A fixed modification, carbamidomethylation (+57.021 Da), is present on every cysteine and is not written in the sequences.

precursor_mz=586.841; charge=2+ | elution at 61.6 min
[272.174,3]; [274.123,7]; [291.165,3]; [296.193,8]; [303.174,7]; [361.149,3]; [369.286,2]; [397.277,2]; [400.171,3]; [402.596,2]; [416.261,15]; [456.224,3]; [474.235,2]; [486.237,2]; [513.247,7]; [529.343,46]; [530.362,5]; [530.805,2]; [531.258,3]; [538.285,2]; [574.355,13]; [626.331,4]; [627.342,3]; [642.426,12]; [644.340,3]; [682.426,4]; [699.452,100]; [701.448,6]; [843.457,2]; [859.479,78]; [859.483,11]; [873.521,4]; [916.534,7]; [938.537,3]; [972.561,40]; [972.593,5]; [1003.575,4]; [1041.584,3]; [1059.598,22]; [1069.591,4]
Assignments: [(303.17, "y2 +QR"), (416.26, "y3 +L"), (529.34, "y4 +L"), (642.43, "y5 +L"), (699.45, "y6 +G"), (859.48, "y7 +C"), (972.56, "y8 +L"), (1059.60, "y9 +S"), (474.24, "b4"), (531.26, "b5 +G"), (644.34, "b6 +L"), (682.43, "y6-NH3"), (1041.58, "y9-H2O"), (296.19, "b3-H2O"), (456.22, "b4-H2O"), (513.25, "b5-H2O"), (626.33, "b6-H2O"), (274.12, "internal-LC"), (361.15, "internal-SLC"), (397.28, "internal-GLLL")]
Proposed sequence: LSLCGLLLQR (high)
Modifications: only the fixed ones
Elemental formula: C51H93N15O14S
Calculated monoisotopic mass: 1171.6747 Da
Protein: Gastric inhibitory polypeptide receptor (GIPR, P48546)
Residues: 13-22
Order not shown by the fragments: Q9-R10

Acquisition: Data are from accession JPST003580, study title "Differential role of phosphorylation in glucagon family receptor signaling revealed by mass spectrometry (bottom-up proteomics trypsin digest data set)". Organism(s): Homo sapiens. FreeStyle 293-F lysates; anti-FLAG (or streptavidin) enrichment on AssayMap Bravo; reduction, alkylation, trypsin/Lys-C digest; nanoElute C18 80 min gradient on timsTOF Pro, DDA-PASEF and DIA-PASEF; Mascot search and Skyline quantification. Sample conditions: strain: FreeStyle 293-F; material: cells; treatment: GIP (1-42); dose: 1 µM; time: 10 min. Protease: trypsin.